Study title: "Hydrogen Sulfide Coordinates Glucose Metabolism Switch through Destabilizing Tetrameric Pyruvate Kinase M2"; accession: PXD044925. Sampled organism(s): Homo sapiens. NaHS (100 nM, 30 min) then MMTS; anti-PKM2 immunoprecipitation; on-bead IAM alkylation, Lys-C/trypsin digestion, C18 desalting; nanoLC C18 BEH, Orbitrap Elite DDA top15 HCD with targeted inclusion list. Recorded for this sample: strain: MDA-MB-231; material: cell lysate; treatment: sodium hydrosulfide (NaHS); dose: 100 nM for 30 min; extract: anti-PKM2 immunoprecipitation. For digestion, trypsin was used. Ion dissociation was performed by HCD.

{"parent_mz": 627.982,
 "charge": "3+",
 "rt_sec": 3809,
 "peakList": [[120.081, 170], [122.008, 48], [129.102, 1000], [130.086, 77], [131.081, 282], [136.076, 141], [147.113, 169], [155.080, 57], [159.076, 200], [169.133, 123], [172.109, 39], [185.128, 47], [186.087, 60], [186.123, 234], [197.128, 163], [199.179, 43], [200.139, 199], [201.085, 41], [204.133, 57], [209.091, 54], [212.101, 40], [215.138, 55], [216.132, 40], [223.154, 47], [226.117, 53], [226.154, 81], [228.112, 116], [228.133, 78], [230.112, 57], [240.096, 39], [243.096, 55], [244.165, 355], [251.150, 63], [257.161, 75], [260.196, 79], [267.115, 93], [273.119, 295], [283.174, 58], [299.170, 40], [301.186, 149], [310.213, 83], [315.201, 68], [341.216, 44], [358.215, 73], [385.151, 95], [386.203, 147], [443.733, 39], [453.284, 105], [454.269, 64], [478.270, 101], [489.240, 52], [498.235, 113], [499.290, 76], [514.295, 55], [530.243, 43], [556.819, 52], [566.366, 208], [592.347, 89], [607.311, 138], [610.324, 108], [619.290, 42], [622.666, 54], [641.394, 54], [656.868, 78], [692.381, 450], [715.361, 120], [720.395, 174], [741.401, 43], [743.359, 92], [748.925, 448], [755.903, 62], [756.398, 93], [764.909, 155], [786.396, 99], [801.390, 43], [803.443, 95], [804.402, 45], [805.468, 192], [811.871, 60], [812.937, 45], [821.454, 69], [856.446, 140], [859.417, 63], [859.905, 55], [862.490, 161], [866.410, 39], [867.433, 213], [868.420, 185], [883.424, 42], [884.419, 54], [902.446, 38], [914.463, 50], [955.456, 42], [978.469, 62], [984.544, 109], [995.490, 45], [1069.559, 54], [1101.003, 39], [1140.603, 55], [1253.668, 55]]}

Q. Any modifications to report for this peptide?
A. Yes, this peptide has methylthio (MMTS) blocking on C7 and oxidation on M11.

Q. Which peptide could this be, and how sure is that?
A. AGKPVIC[+45.9877]ATQM[+15.9949]LESMIK
Confidence in the match: 0.99
Next best: nothing close

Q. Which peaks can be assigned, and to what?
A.
147.11	y1
260.20	y2
478.27	y4
607.31	y5
720.40	y6
867.43	y7
995.49	y8
257.16	b3
453.28	b5
566.37	b6
715.36	b7
786.40	b8
811.87	b15++
868.42	b16++
129.10	y1-H2O
130.09	y1-NH3
978.47	y8-NH3
489.24	y8-H2O++
120.08	b3-H2O++
859.42	b16-H2O++
859.91	b16-NH3++
283.17	int(GKP)
310.21	int(PVI)
530.24	int(PVIC[+45.9877]A)

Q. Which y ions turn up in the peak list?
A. y1, y2, y4, y5, y6, y7 and y8.